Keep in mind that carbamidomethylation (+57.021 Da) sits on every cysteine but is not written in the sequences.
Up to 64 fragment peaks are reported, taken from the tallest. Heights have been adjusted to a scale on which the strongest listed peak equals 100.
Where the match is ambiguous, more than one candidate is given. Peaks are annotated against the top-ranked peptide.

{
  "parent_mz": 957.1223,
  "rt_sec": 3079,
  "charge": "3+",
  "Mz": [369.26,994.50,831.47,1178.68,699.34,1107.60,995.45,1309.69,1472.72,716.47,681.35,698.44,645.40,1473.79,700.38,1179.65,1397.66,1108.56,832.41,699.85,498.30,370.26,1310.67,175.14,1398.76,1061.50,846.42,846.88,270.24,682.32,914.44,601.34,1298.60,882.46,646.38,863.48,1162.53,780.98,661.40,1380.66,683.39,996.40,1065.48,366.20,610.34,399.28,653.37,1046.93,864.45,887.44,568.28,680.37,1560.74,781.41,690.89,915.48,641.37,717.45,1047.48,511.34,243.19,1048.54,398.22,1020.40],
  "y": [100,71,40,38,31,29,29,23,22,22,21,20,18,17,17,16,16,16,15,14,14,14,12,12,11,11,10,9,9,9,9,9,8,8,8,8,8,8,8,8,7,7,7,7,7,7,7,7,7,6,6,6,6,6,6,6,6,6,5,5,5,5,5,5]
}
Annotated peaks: 175.14 = y1, 270.24 = b3, 369.26 = y3, 370.26 = y3 13C, 398.22 = b9 2+, 399.28 = b4, 498.30 = y4, 610.34 = b7-NH3, 645.40 = y5, 646.38 = y5 13C, 680.37 = b8-H2O, 681.35 = b8-NH3, 682.32 = b8-NH3 13C, 698.44 = b8, 699.34 = b15 2+, 716.47 = y6, 717.45 = y6 13C, 780.98 = b16 2+, 831.47 = y7, 832.41 = y7 13C, 846.42 = b17 2+, 882.46 = b10, 994.50 = y8, 995.45 = y8 13C, 1065.48 = b12-H2O, 1107.60 = y9, 1108.56 = y9 13C, 1178.68 = y10, 1179.65 = y10 13C, 1298.60 = b14, 1309.69 = y11, 1310.67 = y11 13C, 1380.66 = b15-NH3, 1397.66 = b15, 1398.76 = b15 13C, 1472.72 = y12, 1473.79 = y12 13C, 1560.74 = b16
What it could be: {"GVIENGGAPSSNTNVYMALYDAFEPPR": 0.99}
Modifications: none
Mass error: +2.2 ppm
Matched intensity: 78%
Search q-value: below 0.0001
From protein: Uncharacterized protein (Nmar_1495, A9A4T7)
Protein's organism: Nitrosopumilus maritimus
Order taken from the database: G1-I3, N5-A8, S11-N14

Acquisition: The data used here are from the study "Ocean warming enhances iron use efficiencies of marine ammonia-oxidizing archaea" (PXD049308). The sample originates from Nitrosopumilus maritimus SCM1. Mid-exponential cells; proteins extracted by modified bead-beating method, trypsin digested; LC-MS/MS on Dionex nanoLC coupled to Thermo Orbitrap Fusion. Conditions of this sample: strain: SCM1; material: whole cells; medium: trace metal clean medium with 1 mM ammonia. Peptides were produced with trypsin as the protease. Spectrometer: Orbitrap Fusion. Fragments were measured at unit resolution, so match them within 0.5 m/z.